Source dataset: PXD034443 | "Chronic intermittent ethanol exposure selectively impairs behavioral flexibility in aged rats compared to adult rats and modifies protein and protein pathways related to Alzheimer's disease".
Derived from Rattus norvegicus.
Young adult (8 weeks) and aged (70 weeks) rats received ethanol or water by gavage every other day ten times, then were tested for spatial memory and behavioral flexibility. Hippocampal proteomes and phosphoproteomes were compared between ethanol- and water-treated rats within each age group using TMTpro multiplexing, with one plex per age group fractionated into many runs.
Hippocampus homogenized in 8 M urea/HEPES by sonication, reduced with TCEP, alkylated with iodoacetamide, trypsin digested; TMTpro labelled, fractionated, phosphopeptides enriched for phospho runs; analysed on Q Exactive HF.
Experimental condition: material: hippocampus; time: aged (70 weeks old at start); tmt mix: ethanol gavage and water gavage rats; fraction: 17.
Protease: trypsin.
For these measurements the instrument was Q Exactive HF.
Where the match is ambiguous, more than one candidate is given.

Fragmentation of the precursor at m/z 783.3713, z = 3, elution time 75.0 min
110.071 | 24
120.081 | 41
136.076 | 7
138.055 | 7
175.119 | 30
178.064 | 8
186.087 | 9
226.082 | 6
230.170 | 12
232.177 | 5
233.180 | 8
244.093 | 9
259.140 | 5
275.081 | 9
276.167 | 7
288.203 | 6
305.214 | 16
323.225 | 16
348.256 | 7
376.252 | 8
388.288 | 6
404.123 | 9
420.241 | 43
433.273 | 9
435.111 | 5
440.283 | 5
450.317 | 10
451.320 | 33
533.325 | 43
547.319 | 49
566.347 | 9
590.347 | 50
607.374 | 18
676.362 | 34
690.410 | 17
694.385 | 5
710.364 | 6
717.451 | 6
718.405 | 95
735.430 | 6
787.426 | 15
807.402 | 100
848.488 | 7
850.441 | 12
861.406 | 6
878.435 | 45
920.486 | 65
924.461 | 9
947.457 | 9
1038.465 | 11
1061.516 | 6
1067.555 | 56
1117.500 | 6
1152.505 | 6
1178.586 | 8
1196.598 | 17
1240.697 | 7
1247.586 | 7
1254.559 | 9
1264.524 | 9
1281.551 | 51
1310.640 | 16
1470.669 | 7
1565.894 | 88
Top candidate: (+304.21)-DIGQC(+57.02)C(+57.02)NEFIMEGTLTR
How sure: confident
Molecular formula: C91[13C]7H159N25[15N]2O33S3; Theoretical neutral mass: 2347.0931 Da; Mass error: -0.5 ppm; Intensity explained: 70%; Bonds covered: 14 of 16; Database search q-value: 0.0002; Source protein: Son of sevenless homolog 1 (Drosophila) (Sos1, A6H9Q3); Position in protein: 436-452; Protein's organism: Rattus norvegicus; Measured neutral mass: 2347.092 Da; Residues whose order the peaks leave open: G13-L15
Fragment ions: 807.402 y7 | 718.405 b4 | 920.486 y8 | 1067.555 y9 | 1281.551 b8 | 590.347 b3 | 547.319 y5 | 878.435 b5 | 420.241 b1 | 533.325 b2 | 120.081 immonium F | 676.362 y6 | 175.119 y1 | 1196.598 y10 | 690.410 a4 | 1310.640 y11 | 305.214 tag ion | 850.441 a5 | 1038.465 b6 | 186.087 internal GQ | 404.123 internal C(+57.02)NE | 275.081 internal C(+57.02)N | 1264.524 b8-NH3 | 244.093 internal NE | 1178.586 y10-H2O | 276.167 y2 | 1470.669 y12 | 226.082 internal NE-H2O | 861.406 b5-NH3 | 1152.505 b7 | 259.140 y2-NH3 | 435.111 internal C(+57.02)C(+57.02)N